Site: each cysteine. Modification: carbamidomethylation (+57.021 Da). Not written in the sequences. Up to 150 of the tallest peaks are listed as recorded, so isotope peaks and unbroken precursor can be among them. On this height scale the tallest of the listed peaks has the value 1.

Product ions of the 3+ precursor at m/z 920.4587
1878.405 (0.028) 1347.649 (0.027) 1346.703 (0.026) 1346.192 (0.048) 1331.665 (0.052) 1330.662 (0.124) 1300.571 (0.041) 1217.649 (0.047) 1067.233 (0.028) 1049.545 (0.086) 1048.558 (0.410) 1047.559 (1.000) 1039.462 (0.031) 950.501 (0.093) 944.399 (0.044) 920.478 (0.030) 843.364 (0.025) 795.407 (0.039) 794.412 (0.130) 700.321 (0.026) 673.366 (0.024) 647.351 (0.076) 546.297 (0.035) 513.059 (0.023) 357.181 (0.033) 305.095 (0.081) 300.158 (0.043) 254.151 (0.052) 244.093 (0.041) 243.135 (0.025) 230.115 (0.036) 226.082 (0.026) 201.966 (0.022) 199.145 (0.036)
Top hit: TQNQDLDEIDQLEGIPGVFTGVTNR
Match confidence: fairly confident, 90%
Modifications: none
Chemical formula: C117H187N33O44
Theoretical neutral mass: 2758.3410 Da
Precursor error: +4.8 ppm
Cleavages seen: 10 of 24
From protein: TFIID subunit TAF5 NTD2 domain-containing protein (SMACR_04450, A0A8S8ZYJ8)
Location: 254-278
Taxon: Sordaria macrospora
Order not fixed by the main ion series: T1-Q2, N3-L6, D7-E8, I9-Q11, L12-E13, G14-I15, G17-V18, G21-R25
Fragment assignments:
* 546.297 = y5+
* 647.351 = y6+
* 794.412 = y7+
* 950.501 = y9+
* 1047.559 = y10+
* 1217.649 = y12+
* 230.115 = b2+
* 700.321 = b6+
* 944.399 = b8+
* 1300.571 = b11+
* 1039.462 = b9-H2O+
* 243.135 = EI internal
* 244.093 = QD internal
* 254.151 = PGV internal
* 1048.558 = y10+ isotope

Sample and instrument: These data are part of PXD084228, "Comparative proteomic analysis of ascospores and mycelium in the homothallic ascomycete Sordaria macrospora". The material is from Sordaria macrospora. Sample conditions: genotype: wild type; medium: SWG medium. The digestion used trypsin. Fragmentation: HCD; instrument: Q Exactive HF.